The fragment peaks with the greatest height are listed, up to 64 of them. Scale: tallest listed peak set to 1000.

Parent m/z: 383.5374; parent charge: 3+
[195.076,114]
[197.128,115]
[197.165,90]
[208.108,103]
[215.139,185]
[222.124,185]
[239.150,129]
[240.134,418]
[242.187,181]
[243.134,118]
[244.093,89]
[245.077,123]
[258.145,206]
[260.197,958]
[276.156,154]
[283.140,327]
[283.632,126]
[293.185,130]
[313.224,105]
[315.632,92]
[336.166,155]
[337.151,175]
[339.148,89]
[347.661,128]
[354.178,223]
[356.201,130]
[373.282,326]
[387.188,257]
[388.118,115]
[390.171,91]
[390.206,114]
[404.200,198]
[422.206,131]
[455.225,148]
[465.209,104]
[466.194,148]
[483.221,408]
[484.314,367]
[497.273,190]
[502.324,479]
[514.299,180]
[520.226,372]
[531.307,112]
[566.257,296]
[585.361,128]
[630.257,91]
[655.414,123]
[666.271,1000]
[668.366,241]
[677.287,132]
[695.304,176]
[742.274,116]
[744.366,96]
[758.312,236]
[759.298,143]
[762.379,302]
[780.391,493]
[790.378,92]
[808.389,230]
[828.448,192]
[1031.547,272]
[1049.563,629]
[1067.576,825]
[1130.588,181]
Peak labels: 260.197: y2, 373.282: y3, 502.324: y4, 242.187: y2-H2O, 484.314: y4-H2O, 585.361: y5-CH4SO, 828.448: y7-CH4SO, 239.150: b2-H2O, 240.134: b2-NH3, 354.178: b3-NH3, 483.221: b4-NH3, 630.257: b5-NH3, 315.632: b5-NH3 2+, 758.312: b6-H2O, 759.298: b6-NH3, 390.171: internal-M(ox)EI
ID: QKNEM(ox)EILK
How sure: fairly high
Mods: oxidation on M5; Chemical formula: C48H85N13O17S; Calculated mass: 1147.5907 Da; Error: -0.3 ppm; Source protein: ARF guanine-nucleotide exchange factor 2 (GEA2, P39993); Taxon: Saccharomyces cerevisiae; Neutral mass: 1147.590 Da; Order not shown by the fragments: Q1-M5, L8-K9

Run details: Source organism: Saccharomyces cerevisiae. Conditions of this sample: material: affinity pull-down eluate. Digestion enzyme: trypsin. Source instrument: Orbitrap Fusion Lumos. The software merged each recognised isotope cluster into one peak at charge 1.